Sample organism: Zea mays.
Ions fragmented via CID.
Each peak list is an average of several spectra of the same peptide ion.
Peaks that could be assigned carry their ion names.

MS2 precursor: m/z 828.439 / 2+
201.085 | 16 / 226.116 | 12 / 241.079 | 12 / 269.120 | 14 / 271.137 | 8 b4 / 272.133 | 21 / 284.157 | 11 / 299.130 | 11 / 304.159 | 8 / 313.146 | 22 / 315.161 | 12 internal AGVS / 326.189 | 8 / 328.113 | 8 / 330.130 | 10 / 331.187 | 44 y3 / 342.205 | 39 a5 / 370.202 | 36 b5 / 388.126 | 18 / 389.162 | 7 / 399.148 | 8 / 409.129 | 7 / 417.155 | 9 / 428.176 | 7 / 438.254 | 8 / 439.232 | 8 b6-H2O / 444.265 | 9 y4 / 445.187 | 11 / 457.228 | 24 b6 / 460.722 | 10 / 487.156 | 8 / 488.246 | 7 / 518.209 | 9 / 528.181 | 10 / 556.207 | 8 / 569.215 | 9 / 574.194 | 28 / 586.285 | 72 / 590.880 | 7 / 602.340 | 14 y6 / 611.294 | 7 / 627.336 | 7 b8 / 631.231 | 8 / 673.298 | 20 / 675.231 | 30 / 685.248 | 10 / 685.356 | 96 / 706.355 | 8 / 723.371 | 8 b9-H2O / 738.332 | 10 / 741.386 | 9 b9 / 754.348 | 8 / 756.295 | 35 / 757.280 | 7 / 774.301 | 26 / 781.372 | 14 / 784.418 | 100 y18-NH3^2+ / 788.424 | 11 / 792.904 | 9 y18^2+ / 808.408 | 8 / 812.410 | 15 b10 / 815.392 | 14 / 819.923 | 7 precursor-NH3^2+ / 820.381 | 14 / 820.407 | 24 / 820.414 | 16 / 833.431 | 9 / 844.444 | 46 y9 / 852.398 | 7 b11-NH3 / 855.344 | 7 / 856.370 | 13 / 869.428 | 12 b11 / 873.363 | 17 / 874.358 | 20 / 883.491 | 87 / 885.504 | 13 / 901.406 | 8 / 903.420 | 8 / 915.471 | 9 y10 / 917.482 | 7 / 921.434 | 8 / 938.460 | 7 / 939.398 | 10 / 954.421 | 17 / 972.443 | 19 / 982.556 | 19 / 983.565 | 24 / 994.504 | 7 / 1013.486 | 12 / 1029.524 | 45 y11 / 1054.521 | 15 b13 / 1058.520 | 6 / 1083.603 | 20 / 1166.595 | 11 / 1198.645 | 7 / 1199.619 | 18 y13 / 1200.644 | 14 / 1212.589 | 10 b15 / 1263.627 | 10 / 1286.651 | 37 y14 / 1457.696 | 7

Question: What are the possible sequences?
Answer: {"AAAGVSGLNAGNAASIPSK": "99%"}

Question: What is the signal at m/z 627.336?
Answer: The peak at m/z 627.336 comes from b8, that is, the first 8 residues (AAAGVSGL), charge 1+.

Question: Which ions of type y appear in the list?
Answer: y3, y4, y6, y9, y10, y11, y13, y14 and y18.